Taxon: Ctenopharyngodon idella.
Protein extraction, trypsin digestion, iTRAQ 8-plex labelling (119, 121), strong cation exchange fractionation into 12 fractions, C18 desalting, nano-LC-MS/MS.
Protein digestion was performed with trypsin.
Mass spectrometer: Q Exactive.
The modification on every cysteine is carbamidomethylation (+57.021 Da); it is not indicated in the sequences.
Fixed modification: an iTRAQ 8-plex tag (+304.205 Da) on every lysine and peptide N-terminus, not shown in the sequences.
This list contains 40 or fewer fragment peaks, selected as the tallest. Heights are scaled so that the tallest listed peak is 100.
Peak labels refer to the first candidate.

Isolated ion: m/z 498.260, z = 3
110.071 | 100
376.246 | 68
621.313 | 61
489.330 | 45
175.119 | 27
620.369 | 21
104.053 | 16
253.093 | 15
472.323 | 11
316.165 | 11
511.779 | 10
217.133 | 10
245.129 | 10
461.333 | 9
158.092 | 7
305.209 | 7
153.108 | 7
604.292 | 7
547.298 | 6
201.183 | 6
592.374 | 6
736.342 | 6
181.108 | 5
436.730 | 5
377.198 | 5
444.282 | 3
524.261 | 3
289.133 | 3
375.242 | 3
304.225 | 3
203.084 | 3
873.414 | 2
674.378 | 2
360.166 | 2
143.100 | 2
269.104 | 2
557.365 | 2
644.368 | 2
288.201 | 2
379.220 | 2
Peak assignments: {"y(1) +R": 175.12, "y(3) +AM": 377.20, "y(4) +F": 524.26, "y(5) +P": 621.31, "y(6) +D": 736.34, "y(7) +H": 873.41, "b(1) +A": 376.25, "b(2) +I": 489.33, "b(3) +M": 620.37, "b(4)^2 +H": 379.22, "b(5)^2 +D": 436.73, "y(1)-NH3": 158.09, "y(2)-NH3": 289.13, "y(3)-NH3": 360.17, "y(5)-NH3": 604.29, "a(2)": 461.33, "a(3)": 592.37, "int. AM": 203.08, "int. IM": 245.13, "int. HD": 253.09, "int. MH": 269.10, "int. PFA": 316.17, "immonium M": 104.05, "immonium H": 110.07, "tag ion": 305.21}
Candidate: AIMHDPFAMR (prob. 99%)
Modified residues: only the fixed ones
Molecular formula: C59[13C]7H105N18[15N]O16S2
Matched intensity: 86%
Cleavages seen: 8 of 9
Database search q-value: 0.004
Taxon: Ctenopharyngodon idella